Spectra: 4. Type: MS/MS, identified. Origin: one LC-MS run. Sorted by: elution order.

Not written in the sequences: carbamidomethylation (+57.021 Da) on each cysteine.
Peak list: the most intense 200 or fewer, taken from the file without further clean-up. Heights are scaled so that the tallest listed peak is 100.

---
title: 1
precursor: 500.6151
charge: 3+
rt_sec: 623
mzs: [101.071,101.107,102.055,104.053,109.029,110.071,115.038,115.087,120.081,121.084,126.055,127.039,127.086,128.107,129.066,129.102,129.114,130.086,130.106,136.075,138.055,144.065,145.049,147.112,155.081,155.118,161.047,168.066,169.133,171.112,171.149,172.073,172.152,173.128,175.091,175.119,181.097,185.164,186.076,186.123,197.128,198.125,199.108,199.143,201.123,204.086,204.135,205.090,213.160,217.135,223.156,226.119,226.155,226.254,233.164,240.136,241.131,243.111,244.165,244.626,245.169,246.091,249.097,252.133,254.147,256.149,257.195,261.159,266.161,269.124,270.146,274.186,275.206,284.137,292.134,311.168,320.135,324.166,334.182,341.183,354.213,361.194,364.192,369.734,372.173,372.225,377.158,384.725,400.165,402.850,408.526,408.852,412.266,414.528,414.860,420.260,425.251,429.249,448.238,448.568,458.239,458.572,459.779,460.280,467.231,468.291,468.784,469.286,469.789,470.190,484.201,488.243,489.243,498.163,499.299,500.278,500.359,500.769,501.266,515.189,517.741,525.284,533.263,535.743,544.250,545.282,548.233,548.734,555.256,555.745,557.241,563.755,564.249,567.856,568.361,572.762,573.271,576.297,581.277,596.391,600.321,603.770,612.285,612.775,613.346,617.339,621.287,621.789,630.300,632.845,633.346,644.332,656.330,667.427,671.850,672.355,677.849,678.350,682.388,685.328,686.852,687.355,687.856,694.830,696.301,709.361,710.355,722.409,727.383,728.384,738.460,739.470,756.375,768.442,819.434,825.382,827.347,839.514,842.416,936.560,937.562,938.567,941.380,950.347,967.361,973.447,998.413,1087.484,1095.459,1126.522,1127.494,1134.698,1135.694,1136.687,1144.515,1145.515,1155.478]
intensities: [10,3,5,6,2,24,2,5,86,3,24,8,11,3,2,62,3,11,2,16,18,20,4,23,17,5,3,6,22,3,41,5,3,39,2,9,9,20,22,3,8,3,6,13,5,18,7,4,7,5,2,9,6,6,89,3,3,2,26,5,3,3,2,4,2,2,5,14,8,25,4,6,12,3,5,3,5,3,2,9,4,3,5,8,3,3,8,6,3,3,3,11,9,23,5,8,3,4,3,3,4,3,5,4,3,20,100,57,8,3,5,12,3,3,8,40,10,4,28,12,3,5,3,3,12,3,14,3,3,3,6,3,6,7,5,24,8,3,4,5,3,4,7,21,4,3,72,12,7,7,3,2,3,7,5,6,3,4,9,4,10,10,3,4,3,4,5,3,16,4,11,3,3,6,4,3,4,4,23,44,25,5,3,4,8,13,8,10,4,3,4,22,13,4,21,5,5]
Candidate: VVPT[+365.1322]AAKPPVR
Assignment confidence: very likely, 90%
Calculated monoisotopic mass: 1498.8243 Da; Precursor error: -0.5 ppm; Share of listed intensity explained: 28%; Residues the ladder does not order: none
Peaks accounted for: 101.107 (K immonium), 129.114 (R immonium), 138.055 (ox HexNAc fragment), 144.065 (ox HexNAc fragment), 168.066 (ox HexNAc-2H2O), 171.149 (a2), 172.152 (a2 M+1), 175.119 (y1), 186.076 (ox HexNAc-H2O), 199.143 (b2), 204.086 (ox HexNAc), 205.090 (ox HexNAc M+1), 252.133 (internal PTA-H2O), 270.146 (internal PTA), 274.186 (y2), 341.183 (internal PTAA), 369.734 (y7^2), 372.225 (internal TAAK), 420.260 (y8^2), 459.779 (y9-H2O^2), 460.280 (y9-H2O^2 M+1), 468.291 (y4), 468.784 (y9^2), 469.286 (y9^2 M+1), 469.789 (y9^2 M+2), 567.856 (Y0^2), 568.361 (Y0^2 M+1), 596.391 (y5), 667.427 (b7), 738.460 (y7), 739.470 (y7 M+1), 936.560 (y9), 937.562 (y9 M+1), 938.567 (y9 M+2), 1134.698 (Y0), 1135.694 (Y0 M+1), 1136.687 (Y0 M+2)

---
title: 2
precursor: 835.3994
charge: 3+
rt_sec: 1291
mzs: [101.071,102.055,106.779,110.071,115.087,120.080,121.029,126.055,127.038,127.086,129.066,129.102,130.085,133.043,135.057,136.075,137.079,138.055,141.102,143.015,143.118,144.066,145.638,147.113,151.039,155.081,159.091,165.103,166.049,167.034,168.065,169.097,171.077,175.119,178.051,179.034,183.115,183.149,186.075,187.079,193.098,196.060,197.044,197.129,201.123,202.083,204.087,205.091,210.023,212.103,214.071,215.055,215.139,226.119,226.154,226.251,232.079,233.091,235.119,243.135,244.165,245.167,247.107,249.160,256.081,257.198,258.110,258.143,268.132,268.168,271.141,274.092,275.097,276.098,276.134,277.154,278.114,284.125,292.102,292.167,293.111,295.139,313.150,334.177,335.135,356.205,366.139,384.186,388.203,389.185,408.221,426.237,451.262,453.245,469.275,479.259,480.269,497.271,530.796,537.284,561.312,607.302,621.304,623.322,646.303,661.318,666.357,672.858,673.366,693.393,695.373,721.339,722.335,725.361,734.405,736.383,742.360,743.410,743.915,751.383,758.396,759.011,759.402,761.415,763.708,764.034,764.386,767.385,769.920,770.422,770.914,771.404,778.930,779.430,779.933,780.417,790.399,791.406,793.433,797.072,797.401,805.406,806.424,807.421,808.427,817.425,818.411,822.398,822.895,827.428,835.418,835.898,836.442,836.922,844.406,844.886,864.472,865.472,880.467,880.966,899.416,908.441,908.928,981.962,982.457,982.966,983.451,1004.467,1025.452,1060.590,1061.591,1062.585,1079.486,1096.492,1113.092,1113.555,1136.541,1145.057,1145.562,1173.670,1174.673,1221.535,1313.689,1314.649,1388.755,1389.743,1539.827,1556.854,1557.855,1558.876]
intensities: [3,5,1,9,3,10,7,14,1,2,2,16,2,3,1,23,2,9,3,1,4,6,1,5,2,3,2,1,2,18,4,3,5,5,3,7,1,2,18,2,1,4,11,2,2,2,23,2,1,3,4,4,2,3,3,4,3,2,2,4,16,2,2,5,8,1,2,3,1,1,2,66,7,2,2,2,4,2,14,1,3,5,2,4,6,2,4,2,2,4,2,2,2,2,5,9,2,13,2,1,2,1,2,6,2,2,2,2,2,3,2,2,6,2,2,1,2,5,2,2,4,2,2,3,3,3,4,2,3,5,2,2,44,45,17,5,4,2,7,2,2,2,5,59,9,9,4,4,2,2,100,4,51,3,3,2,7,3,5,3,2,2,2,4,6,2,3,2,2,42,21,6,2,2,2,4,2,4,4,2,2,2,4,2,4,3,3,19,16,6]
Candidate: APGGT[+947.3230]IPVAGLGANHPK
Assignment confidence: very likely, 90%
Calculated monoisotopic mass: 2503.1701 Da; Precursor error: +2.5 ppm; Share of listed intensity explained: 45%; Residues the ladder does not order: G4-T5, P7-V8, G10-L11, G12-H15
Peaks accounted for: 101.071 (internal AG-CO), 110.071 (H immonium), 127.086 (internal PG-CO), 129.066 (internal AG), 129.102 (y1-H2O), 130.085 (y1-NH3), 138.055 (ox HexNAc fragment), 141.102 (a2), 144.066 (ox HexNAc fragment), 147.113 (y1), 155.081 (internal PG), 168.065 (ox HexNAc-2H2O), 169.097 (b2), 186.075 (ox HexNAc-H2O), 187.079 (ox HexNAc-H2O M+1), 197.129 (internal PV), 204.087 (ox HexNAc), 205.091 (ox HexNAc M+1), 212.103 (internal PGG), 215.139 (internal TI), 226.119 (b3), 226.154 (y2-H2O), 235.119 (internal HP), 244.165 (y2), 245.167 (y2 M+1), 268.168 (internal PVA), 274.092 (ox NeuAc-H2O), 275.097 (ox NeuAc-H2O M+1), 276.098 (ox NeuAc-H2O M+2), 292.102 (ox NeuAc), 313.150 (internal PGGT), 366.139 (ox HexHexNAc), 426.237 (internal PGGTI), 469.275 (a6), 479.259 (b6-H2O), 497.271 (b6), 623.322 (y6), 693.393 (b8), 743.410 (y16^2), 743.915 (y16^2 M+1), 778.930 (Y0^2), 779.430 (Y0^2 M+1), 779.933 (Y0^2 M+2), 793.433 (y8), 864.472 (y9), 865.472 (y9 M+1), 880.467 (Y1^2), 880.966 (Y1^2 M+1), 1060.590 (y11), 1061.591 (y11 M+1), 1062.585 (y11 M+2), 1173.670 (y12), 1174.673 (y12 M+1), 1313.689 (b15), 1388.755 (y15), 1556.854 (Y0), 1557.855 (Y0 M+1)

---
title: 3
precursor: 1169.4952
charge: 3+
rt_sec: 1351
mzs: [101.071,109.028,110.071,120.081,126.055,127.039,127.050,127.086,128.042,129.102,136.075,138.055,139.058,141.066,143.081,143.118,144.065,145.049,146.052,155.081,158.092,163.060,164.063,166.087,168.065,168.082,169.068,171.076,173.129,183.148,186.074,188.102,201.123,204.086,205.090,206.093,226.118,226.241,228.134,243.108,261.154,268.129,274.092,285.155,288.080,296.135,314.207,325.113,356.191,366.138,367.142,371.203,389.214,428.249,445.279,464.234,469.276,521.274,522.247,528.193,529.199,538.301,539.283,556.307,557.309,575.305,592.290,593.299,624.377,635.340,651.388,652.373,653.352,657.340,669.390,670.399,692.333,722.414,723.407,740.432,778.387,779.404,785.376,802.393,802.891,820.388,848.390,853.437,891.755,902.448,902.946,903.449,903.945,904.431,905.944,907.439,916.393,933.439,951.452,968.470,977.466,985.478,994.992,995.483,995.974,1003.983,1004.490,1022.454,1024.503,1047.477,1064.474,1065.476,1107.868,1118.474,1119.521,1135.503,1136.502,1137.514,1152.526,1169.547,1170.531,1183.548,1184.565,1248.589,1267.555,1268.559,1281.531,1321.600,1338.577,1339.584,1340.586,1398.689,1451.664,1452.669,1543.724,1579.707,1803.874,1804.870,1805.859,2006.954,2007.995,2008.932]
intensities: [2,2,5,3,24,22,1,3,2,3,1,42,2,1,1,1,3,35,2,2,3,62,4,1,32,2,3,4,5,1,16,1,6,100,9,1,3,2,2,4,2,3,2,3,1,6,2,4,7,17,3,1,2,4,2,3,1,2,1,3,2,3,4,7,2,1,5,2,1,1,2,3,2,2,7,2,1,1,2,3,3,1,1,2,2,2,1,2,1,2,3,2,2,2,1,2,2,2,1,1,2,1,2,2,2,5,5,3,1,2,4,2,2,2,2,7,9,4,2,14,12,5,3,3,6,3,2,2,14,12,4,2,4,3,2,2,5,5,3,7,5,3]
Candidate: SILNQIAMNDESVQN[+1702.5813]K
Assignment confidence: very likely, 90%
Calculated monoisotopic mass: 3505.4646 Da; Precursor error: -0.2 ppm; Share of listed intensity explained: 52%; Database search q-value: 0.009; Residues the ladder does not order: S1-I2, N9-E11, S12-V13, N15-K16
Peaks accounted for: 101.071 (Q immonium), 129.102 (y1-H2O), 138.055 (ox HexNAc fragment), 139.058 (ox HexNAc fragment M+1), 144.065 (ox HexNAc fragment), 168.065 (ox HexNAc-2H2O), 169.068 (ox HexNAc-2H2O M+1), 173.129 (a2), 186.074 (ox HexNAc-H2O), 201.123 (b2), 204.086 (ox HexNAc), 205.090 (ox HexNAc M+1), 206.093 (ox HexNAc M+2), 228.134 (internal LN), 243.108 (internal NQ), 261.154 (y2), 314.207 (b3), 356.191 (internal LNQ), 366.138 (ox HexHexNAc), 367.142 (ox HexHexNAc M+1), 371.203 (y3-H2O), 389.214 (y3), 428.249 (b4), 469.276 (internal ILNQ), 528.193 (ox Hex2HexNAc), 529.199 (ox Hex2HexNAc M+1), 538.301 (b5-H2O), 539.283 (b5-NH3), 556.307 (b5), 557.309 (b5 M+1), 575.305 (y5), 651.388 (b6-H2O), 652.373 (b6-NH3), 669.390 (b6), 670.399 (b6 M+1), 722.414 (b7-H2O), 723.407 (b7-NH3), 740.432 (b7), 802.393 (y14^2), 802.891 (y14^2 M+1), 902.448 (Y0^2), 902.946 (Y0^2 M+1), 903.449 (Y0^2 M+2), 903.945 (Y0^2 M+3), 916.393 (y8-NH3), 933.439 (y8), 968.470 (b9-NH3), 1003.983 (Y1^2), 1004.490 (Y1^2 M+1), 1064.474 (y9), 1065.476 (y9 M+1), 1118.474 (y10-NH3), 1135.503 (y10), 1136.502 (y10 M+1), 1137.514 (y10 M+2), 1248.589 (y11), 1543.724 (b14), 1803.874 (Y0), 1804.870 (Y0 M+1), 1805.859 (Y0 M+2), 2006.954 (Y1)

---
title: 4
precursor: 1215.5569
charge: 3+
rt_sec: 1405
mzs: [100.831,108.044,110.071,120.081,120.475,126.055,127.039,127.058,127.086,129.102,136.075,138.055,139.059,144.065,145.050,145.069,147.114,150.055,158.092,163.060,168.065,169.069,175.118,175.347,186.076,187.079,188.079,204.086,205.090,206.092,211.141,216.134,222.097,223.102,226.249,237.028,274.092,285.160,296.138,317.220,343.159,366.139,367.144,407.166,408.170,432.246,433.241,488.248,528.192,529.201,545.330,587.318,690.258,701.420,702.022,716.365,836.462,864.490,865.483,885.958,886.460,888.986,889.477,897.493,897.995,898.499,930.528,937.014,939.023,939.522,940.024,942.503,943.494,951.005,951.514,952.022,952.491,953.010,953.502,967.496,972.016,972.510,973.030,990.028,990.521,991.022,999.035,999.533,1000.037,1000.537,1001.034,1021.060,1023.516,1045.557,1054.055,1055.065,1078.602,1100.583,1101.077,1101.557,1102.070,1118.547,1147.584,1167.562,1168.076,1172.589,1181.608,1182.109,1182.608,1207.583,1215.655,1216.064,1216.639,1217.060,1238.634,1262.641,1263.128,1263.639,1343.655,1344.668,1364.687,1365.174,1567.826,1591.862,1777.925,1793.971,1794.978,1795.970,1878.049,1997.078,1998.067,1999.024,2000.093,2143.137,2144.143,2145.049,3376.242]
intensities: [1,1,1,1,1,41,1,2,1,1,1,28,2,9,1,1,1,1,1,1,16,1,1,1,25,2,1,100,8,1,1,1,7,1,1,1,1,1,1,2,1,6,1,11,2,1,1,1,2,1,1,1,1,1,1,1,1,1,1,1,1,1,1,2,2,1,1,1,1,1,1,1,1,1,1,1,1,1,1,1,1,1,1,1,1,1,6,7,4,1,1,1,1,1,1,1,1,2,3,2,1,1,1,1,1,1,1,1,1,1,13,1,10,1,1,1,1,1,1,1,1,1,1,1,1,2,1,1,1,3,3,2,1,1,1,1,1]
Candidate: IISKNCTLYGVLDIGK plus an N-glycan near 1851 Da; its composition is open
Assignment confidence: very likely, 90%
Peaks accounted for: 129.102 (y1-H2O), 138.055 (ox HexNAc fragment), 139.059 (ox HexNAc fragment M+1), 144.065 (ox HexNAc fragment), 145.069 (ox HexNAc fragment M+1), 168.065 (ox HexNAc-2H2O), 169.069 (ox HexNAc-2H2O M+1), 186.076 (ox HexNAc-H2O), 187.079 (ox HexNAc-H2O M+1), 204.086 (ox HexNAc), 205.090 (ox HexNAc M+1), 206.092 (ox HexNAc M+2), 216.134 (internal SK), 317.220 (y3), 366.139 (ox HexHexNAc), 367.144 (ox HexHexNAc M+1), 528.192 (ox Hex2HexNAc), 529.201 (ox Hex2HexNAc M+1), 701.420 (y7), 864.490 (y8), 897.493 (Y0^2), 897.995 (Y0^2 M+1), 898.499 (Y0^2 M+2), 999.035 (Y1^2), 999.533 (Y1^2 M+1), 1000.037 (Y1^2 M+2), 1000.537 (Y1^2 M+3), 1100.583 (Y2^2), 1101.077 (Y2^2 M+1), 1181.608 (Y3^2), 1182.109 (Y3^2 M+1), 1182.608 (Y3^2 M+2), 1793.971 (Y0), 1794.978 (Y0 M+1), 1795.970 (Y0 M+2), 1997.078 (Y1), 1998.067 (Y1 M+1)

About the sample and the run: The protease used was trypsin. Data acquired on Orbitrap Exploris 480.